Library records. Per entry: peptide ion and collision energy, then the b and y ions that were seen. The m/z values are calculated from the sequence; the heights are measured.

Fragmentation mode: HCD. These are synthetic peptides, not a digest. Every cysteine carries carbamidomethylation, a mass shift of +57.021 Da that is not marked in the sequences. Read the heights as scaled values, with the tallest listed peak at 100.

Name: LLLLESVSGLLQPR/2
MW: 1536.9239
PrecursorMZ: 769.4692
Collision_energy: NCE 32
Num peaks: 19
175.1190 9 y_1
227.1754 100 b_2
272.1717 45 y_2
340.2595 53 b_3
400.2303 15 y_3
453.3435 6 b_4
513.3143 14 y_4
582.3861 4 b_5
626.3984 5 y_5
669.4182 4 b_6
683.4199 81 y_6
770.4519 89 y_7
855.5186 3 b_8
869.5203 30 y_8
912.5400 2 b_9
956.5524 72 y_9
1085.5950 68 y_10
1198.6790 43 y_11
1311.7631 19 y_12

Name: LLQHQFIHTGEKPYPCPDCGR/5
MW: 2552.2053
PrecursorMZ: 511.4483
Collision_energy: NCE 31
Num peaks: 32
175.1190 11 y_1
196.5892 2 y_3 2+
227.1754 22 b_2
232.1404 25 y_2
246.6501 1 b_4 2+
302.6290 30 y_5 2+
355.2340 4 b_3
384.2136 1 b_6 2+
392.1711 100 y_3
431.1707 10 y_7 2+
492.2929 2 b_4
507.1980 29 y_4
509.2851 7 b_8 2+
510.6123 4 b_13 3+
558.5768 5 y_14 3+
559.8089 5 b_9 2+
564.9667 11 b_14 3+
588.3196 12 b_10 2+
597.3176 12 b_15 3+
604.2508 77 y_5
620.3515 6 b_5
650.6612 18 b_16 3+
652.8409 12 b_11 2+
721.3544 5 b_18 3+
733.6668 3 y_18 3+
764.2814 4 y_6
767.4199 5 b_6
768.8322 4 y_13 2+
846.9465 5 b_14 2+
861.3342 11 y_7
880.5040 4 b_7
1121.4503 3 y_9

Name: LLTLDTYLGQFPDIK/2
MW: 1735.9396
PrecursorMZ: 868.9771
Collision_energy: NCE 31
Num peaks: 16
147.1128 39 y_1
227.1754 76 b_2
260.1969 37 y_2
328.2231 46 b_3
472.2766 100 y_4
556.3341 10 b_5
619.3450 52 y_5
657.3818 12 b_6
747.4036 18 y_6
804.4250 99 y_7
917.5091 58 y_8
1080.5724 36 y_9
1181.6201 41 y_10
1296.6471 67 y_11
1409.7311 21 y_12
1510.7788 34 y_13

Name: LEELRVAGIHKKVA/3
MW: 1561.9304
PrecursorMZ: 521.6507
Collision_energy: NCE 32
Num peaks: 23
189.1234 9 y_2
243.1339 38 b_2
291.6897 24 y_5 2+
317.2183 19 y_3
321.1845 5 b_5 2+
376.7425 5 y_7 2+
434.7480 4 b_8 2+
445.3133 18 y_4
539.8458 6 y_10 2+
559.8195 7 b_10 2+
582.3722 19 y_5
596.3879 21 y_11 2+
623.8669 19 b_11 2+
641.3617 10 b_5
660.9092 92 y_12 2+
687.9144 14 b_12 2+
725.4304 100 y_13 2+
737.4487 11 b_13 2+
740.4301 5 b_6
752.4777 5 y_7
811.4672 5 b_7
868.4887 25 b_8
981.5728 16 b_9